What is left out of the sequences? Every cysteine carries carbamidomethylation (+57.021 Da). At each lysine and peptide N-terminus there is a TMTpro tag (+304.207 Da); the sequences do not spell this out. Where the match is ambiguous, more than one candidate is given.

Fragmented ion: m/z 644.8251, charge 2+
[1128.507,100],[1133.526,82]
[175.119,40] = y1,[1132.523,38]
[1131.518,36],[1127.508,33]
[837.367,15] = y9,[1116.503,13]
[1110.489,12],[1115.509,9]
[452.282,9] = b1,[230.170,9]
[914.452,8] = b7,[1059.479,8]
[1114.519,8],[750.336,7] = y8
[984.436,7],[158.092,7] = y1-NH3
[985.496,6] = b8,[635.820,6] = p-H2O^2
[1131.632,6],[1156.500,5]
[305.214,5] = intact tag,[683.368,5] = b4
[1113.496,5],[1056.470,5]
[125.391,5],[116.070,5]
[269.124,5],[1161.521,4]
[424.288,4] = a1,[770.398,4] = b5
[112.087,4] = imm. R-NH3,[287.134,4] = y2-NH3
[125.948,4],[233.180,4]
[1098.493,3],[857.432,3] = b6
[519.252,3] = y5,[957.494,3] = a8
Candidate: FSGSSSGAER
Assignment confidence: 99%
Error: -1.8 ppm | Matched intensity: 25% | Backbone bonds with an ion: 8 of 9 | Protein: Immunoglobulin lambda variable 4-69 (IGLV4-69, A0A075B6H9)

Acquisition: The sample material stems from Homo sapiens. Enzyme used for proteolysis: trypsin. MS instrument: Orbitrap Exploris 480 | fragmentation: HCD.